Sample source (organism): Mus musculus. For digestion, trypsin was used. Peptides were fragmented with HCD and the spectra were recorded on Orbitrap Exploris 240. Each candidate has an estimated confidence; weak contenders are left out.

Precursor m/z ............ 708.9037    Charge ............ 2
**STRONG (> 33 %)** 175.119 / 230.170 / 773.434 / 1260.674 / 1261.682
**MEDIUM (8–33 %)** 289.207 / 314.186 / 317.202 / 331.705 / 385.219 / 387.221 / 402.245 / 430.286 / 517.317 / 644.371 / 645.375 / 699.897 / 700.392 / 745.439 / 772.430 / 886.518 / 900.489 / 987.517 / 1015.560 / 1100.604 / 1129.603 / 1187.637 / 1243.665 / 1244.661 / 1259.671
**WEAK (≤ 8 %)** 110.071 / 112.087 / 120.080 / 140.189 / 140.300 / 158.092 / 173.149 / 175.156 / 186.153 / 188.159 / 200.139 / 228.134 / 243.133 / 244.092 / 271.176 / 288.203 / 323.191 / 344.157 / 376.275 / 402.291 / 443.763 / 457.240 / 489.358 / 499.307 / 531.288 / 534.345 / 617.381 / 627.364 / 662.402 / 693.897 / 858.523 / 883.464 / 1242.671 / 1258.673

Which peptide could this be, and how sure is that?
[TMT6plex]-SLSQQIENIR [firm]

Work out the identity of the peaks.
{"imm(R-NH3)": 112.087, "y1-NH3": 158.092, "y1": 175.119, "int. NI-CO": 200.139, "int. NI": 228.134, "tag ion": 230.170, "int. IE": 243.133, "int. EN": 244.092, "y2-NH3": 271.176, "y2": 288.203, "a1": 289.207, "b1": 317.202, "int. SQQ": 344.157, "y3-NH3": 385.219, "y3": 402.245, "a2": 402.291, "b2": 430.286, "int. LSQQ": 457.240, "b3-H2O": 499.307, "b3": 517.317, "y4": 531.288, "a4": 617.381, "b4-H2O": 627.364, "y5": 644.371, "b4": 645.375, "p-H2O^2+": 699.897, "p-NH3^2+": 700.392, "a5": 745.439, "y6": 772.430, "b5": 773.434, "a6": 858.523, "y7-NH3": 883.464, "b6": 886.518, "y7": 900.489, "y8": 987.517, "b7": 1015.560, "y9": 1100.604, "b8": 1129.603}